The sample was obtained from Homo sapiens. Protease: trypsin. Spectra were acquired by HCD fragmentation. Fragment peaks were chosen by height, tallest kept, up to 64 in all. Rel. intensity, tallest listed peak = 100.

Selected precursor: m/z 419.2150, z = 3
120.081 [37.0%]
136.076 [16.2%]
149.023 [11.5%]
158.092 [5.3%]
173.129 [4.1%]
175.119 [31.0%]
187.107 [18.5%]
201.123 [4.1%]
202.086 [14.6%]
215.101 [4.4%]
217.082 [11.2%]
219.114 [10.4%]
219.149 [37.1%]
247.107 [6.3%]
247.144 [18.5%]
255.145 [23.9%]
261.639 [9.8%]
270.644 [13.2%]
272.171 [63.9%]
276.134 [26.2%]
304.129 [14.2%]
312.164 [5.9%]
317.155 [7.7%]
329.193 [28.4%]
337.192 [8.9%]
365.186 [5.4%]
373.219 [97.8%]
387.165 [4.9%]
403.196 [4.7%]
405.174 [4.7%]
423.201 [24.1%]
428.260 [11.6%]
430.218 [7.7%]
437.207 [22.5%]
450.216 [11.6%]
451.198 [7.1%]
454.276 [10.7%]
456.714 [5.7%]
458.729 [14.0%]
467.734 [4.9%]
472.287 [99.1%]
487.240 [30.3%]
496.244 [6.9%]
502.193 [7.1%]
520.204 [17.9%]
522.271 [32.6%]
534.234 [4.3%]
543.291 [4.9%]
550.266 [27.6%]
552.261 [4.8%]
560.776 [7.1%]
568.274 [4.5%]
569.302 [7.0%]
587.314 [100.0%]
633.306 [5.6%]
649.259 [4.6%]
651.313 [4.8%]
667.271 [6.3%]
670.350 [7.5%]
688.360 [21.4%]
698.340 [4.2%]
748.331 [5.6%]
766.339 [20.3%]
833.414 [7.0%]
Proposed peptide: VFGTYTDVTPR, near certain, 99%
Modifications: none; Chemical formula: C57H86N14O18; Calculated mass: 1254.6245 Da; Intensity explained: 63%; Source protein: StAR-related lipid transfer protein 7, mitochondrial (STARD7, Q9NQZ5); Observed mass: 1254.623 Da; Stretches of unproven order: V1-F2, G3-Y5
What each peak is: [(120.081, "immonium F"), (136.076, "immonium Y"), (158.092, "y1-NH3"), (173.129, "int VT-CO"), (175.119, "y1"), (187.107, "int DV-CO"), (201.123, "int VT"), (215.101, "int DV"), (217.082, "int TD"), (219.149, "a2"), (247.144, "b2"), (255.145, "y2-NH3"), (272.171, "y2"), (373.219, "y3"), (454.276, "y4-H2O"), (467.734, "y8-H2O^2"), (472.287, "y4"), (496.244, "y9-H2O^2"), (550.266, "b5-H2O"), (568.274, "b5"), (569.302, "y5-H2O"), (587.314, "y5"), (651.313, "b6-H2O"), (670.350, "y6-H2O"), (688.360, "y6"), (766.339, "b7-H2O"), (833.414, "y7-H2O")]